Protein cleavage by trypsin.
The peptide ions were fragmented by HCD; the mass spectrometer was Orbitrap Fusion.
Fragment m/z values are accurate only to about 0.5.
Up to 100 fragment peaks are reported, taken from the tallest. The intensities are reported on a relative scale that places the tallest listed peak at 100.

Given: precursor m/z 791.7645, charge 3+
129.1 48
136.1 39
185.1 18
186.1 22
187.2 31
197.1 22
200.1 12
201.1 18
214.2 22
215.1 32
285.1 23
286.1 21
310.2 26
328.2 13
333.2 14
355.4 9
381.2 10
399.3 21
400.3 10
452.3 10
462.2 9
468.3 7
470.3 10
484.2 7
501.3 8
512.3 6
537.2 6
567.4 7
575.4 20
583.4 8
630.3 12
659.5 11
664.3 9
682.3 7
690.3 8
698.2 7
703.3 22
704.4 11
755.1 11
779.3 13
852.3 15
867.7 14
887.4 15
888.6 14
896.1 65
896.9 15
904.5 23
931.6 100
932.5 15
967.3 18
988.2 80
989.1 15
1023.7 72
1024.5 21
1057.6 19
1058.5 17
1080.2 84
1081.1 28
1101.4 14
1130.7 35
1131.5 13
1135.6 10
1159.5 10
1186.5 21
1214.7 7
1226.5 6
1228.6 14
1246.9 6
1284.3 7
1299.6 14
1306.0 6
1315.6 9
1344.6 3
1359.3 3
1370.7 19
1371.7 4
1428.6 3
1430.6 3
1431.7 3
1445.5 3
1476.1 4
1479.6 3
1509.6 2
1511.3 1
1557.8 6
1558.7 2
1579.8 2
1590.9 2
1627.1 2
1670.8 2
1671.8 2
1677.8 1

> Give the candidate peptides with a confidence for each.
ITLALAGFRQEDLEIQLEGTR
Reliability: 99%

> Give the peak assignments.
931.6 -> y16^2 | 1080.2 -> y19^2 | 988.2 -> y17^2 | 1023.7 -> y18^2 | 896.1 -> y15^2 | 1130.7 -> y20^2 | 215.1 -> b2 | 187.2 -> a2 | 310.2 -> b3-H2O | 197.1 -> b2-H2O | 703.3 -> y6 | 399.3 -> b4 | 575.4 -> y5 | 867.7 -> y14^2 | 333.2 -> y3 | 328.2 -> b3 | 779.3 -> b14^2 | 704.4 -> y6 iso1 | 381.2 -> b4-H2O | 462.2 -> y4 | 1315.6 -> b12 | 583.4 -> b6 | 512.3 -> b5 | 1557.8 -> b14 | 1431.7 -> y12 iso1 | 1430.6 -> y12 | 1428.6 -> b13 | 1670.8 -> b15 | 1558.7 -> b14 iso1 | 1671.8 -> b15 iso1

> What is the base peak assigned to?
For m/z 931.6, the assignment is y16^2: the last 16 residues (AGFRQEDLEIQLEGTR), charge 2+.